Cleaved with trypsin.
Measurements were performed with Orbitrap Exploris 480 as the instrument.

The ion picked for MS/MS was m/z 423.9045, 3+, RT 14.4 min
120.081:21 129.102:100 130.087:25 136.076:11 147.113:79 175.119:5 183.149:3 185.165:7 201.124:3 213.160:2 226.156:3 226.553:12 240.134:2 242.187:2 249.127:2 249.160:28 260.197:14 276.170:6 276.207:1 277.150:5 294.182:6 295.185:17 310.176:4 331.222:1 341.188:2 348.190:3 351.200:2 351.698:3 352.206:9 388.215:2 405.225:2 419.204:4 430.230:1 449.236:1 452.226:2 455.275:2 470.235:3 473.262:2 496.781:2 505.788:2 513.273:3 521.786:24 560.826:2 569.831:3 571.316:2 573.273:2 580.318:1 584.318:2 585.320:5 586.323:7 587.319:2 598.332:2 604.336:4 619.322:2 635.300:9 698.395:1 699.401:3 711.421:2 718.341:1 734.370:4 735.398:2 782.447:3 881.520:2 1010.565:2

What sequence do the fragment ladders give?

The precursor is at m/z 423.9045, its charge is 3+, and its neutral mass is 1268.692 Da.

The y ladder begins at 19.018 (water plus a proton) and is read from the C-terminus:
y1 147.113: +128.095 = K
y3 341.188: +194.075 = possibly G + H (order not shown)
y4 470.235: +129.047 = E
y5 598.332: +128.097 = K
y6 711.421: +113.089 = L/I
y7 782.447: +71.026 = A
y8 881.520: +99.073 = V
y9 1010.565: +129.045 = E
MH+ exceeds the last y ion by 259.13, corresponding to possibly K + M (order not shown)

That gives <259.13>EVALKE<194.075>K; these steps do not settle the rest. Leu and Ile weigh the same, so both are written L.

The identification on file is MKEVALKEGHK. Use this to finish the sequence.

MK accounts for the 259.13 gap (calc. 259.135).
GH accounts for the 194.075 gap (calc. 194.080).
Calculated mass 1268.691 Da; observed 1268.692 Da.

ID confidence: confident, 99%
Peak identities:
mz,ion
147.11,y1+
341.19,y3+
470.24,y4+
598.33,y5+
711.42,y6+
782.45,y7+
881.52,y8+
1010.57,y9+
505.79,y9++
569.83,y10++
129.10,y1-H2O+
130.09,y1-NH3+
452.23,y4-H2O+
580.32,y5-H2O+
496.78,y9-H2O++
560.83,y10-H2O++